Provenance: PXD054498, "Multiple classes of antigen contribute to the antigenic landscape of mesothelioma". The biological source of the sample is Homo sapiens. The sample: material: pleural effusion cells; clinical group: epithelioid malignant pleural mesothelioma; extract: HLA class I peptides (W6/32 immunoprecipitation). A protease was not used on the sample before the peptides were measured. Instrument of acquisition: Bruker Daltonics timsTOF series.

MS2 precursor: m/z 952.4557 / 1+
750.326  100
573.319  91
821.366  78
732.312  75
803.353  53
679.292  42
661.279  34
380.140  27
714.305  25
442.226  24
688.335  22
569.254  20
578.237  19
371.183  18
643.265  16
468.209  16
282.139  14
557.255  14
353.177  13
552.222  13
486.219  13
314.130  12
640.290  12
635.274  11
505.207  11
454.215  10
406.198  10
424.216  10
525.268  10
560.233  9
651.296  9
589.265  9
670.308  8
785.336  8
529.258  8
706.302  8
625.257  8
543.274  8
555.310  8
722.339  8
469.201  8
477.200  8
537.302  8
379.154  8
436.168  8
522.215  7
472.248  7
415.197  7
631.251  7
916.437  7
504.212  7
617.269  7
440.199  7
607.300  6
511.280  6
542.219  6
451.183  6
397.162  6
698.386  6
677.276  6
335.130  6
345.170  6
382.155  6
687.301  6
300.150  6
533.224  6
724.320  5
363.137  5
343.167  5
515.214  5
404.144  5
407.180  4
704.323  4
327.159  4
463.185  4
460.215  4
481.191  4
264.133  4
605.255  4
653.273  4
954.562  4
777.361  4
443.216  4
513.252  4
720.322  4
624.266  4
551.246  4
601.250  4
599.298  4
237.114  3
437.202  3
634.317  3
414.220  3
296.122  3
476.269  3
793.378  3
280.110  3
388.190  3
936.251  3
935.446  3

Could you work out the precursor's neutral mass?
From (m/z − 1.00728) × 1 we get 951.448 Da.

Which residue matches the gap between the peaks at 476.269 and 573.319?
The spacing comes out at 97.050. That corresponds to proline (P), residue mass 97.053.

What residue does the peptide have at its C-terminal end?
Leucine or isoleucine (L/I).

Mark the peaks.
{"int PTT-H2O": 282.139, "int DPT-H2O": 296.122, "int PTT": 300.150, "int DPT": 314.130, "int TTAA": 345.170, "b3": 380.140, "int PTTAA": 442.226, "y5": 476.269, "b4": 477.200, "y6-H2O": 555.310, "b5-H2O": 560.233, "y6": 573.319, "b5": 578.237, "a6": 651.296, "b6-H2O": 661.279, "b6": 679.292, "y7": 688.335, "a7": 722.339, "b7-H2O": 732.312, "b7": 750.326, "a8": 793.378, "b8-H2O": 803.353, "b8": 821.366, "precursor-NH3": 935.446}

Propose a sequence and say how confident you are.
1. TYDPTTAAI (0.99)

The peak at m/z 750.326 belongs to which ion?
Ion b7 is the peak at m/z 750.326: the first 7 residues (TYDPTTA), charge 1+.

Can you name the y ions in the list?
y5, y6 and y7.

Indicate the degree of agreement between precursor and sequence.
Against the calculated m/z of 952.4622, the error is -6.8 ppm.

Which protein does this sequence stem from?
RNA-binding motif, single-stranded-interacting protein 1 (RBMS1, P29558), residues 258 to 266.